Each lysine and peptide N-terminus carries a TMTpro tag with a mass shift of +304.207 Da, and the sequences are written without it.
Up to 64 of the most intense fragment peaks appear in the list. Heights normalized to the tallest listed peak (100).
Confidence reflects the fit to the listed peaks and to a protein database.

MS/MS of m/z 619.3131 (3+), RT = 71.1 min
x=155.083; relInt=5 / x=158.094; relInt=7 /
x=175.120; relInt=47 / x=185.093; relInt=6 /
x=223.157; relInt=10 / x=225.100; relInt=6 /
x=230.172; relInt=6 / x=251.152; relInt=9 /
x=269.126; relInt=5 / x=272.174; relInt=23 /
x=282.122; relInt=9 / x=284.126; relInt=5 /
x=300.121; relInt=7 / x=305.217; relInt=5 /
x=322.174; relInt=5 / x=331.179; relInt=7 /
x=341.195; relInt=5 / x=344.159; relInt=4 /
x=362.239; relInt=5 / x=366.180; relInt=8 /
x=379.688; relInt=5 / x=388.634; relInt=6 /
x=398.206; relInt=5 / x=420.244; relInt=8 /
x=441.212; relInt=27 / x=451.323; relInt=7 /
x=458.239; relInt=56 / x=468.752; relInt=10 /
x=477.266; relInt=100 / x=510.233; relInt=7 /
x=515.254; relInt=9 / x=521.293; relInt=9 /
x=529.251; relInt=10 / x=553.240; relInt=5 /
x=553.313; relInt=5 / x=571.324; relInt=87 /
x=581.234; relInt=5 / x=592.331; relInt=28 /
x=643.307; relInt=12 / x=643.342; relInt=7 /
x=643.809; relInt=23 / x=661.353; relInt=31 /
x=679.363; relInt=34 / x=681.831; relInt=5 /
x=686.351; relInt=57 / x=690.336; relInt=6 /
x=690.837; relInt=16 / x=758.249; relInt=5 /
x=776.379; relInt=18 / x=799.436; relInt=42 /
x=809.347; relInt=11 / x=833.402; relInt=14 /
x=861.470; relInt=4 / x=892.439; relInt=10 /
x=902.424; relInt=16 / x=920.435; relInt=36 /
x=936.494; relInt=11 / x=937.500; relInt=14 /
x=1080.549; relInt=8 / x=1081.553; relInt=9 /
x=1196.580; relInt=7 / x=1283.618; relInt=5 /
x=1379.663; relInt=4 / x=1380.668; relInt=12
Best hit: GDPSDGSHLDIPGER
Confidence: confident
Other possibilities: none in contention
Formula: C71[13C]7H123N21[15N]2O29 | Theoretical neutral mass: 1854.9033 Da | Precursor mass error: +7.6 ppm | Backbone bonds with an ion: 11 of 14 | Protein: Storkhead-box protein 2 (Stox2, Q499E5) | Location: 381-395 | Organism: Mus musculus | Measured neutral mass: 1854.917 Da
Peak annotations:
b2+ 477.266
y5+ 571.324
y6+ 686.351
y4+ 458.239
y1+ 175.120
y7+ 799.436
b7+ 920.435
b4+ 661.353
y4-NH3+ 441.212
b5+ 776.379
b7-H2O+ 902.424
b11-H2O++ 690.837
b6+ 833.402
b10++ 643.307
y8+ 936.494
int HL-CO 223.157
a7+ 892.439
b8++ 529.251
y8++ 468.752
y10+ isotope 1081.553
int HL 251.152
int GSH 282.122
int HLD 366.180
y10+ 1080.549
y1-NH3+ 158.094
int DPS 300.121
b4-H2O+ 643.342
int SH 225.100
y13++ 690.336
int PS 185.093
int PSDGSH 581.234
int PGE 284.126
b1+ 362.239
int PG 155.083
tag ion 305.217
y5-H2O+ 553.313
y3-NH3+ 344.159
y13+ 1379.663

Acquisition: The sample is from Mus musculus. The study examines how protein solubility changes in the mouse hippocampus during aging, profiling soluble and insoluble protein fractions. Samples from different ages and fractions were labelled with 18-plex TMT, pooled, and fractionated by basic pH reverse phase chromatography, so each run holds all conditions. Experimental condition: run type: fraction series; material: hippocampus; fraction: 14. Digestion was done with trypsin. Instrument: Orbitrap Exploris 480 (fragmentation by HCD).